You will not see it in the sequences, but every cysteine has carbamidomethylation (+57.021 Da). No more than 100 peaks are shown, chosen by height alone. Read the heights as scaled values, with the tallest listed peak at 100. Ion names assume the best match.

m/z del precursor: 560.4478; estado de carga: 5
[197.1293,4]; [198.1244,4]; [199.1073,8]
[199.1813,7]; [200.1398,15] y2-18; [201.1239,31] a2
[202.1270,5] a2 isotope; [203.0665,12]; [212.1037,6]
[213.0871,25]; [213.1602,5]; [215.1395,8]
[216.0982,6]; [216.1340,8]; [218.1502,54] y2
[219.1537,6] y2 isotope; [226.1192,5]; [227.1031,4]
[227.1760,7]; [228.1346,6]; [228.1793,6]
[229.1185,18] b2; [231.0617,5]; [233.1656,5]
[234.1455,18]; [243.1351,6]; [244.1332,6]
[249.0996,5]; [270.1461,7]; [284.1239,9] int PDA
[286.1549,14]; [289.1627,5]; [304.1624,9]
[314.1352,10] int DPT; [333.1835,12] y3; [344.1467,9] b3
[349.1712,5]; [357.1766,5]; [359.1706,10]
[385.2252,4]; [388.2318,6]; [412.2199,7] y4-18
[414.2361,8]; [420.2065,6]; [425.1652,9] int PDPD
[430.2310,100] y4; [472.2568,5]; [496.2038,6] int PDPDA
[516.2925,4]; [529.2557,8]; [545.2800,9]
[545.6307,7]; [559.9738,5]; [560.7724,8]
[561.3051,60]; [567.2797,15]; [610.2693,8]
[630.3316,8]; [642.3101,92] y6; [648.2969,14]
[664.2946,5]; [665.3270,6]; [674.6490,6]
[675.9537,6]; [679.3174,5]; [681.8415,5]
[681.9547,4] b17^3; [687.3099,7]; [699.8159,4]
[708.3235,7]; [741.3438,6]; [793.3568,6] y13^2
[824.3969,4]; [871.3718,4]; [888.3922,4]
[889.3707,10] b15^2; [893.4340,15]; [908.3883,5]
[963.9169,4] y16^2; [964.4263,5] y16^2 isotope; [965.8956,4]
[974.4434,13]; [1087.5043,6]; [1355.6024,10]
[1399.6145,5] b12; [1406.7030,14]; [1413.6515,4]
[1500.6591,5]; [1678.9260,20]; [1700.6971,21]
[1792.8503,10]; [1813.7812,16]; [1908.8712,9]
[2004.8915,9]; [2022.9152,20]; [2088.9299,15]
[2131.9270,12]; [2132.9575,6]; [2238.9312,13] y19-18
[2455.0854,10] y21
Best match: IDDPTDSKPEDWDKPEHIPDPDAK with a calcium ion in place of two protons (+37.947 Da) (unlocalised) (0.90)
From protein: Calreticulin (Calr, P14211) | Residues: 225-248 | Organism: Mus musculus

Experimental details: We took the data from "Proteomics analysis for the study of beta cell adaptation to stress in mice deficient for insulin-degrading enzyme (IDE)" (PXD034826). organism=Mus musculus. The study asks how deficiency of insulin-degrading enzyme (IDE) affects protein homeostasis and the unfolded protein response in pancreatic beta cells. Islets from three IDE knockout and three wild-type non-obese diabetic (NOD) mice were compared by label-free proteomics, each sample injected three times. Conditions of this sample: strain: NOD; material: pancreatic islets. Digestion was done with trypsin. Instrument | timsTOF. Charge deconvolution was applied to those fragments whose charge was readable.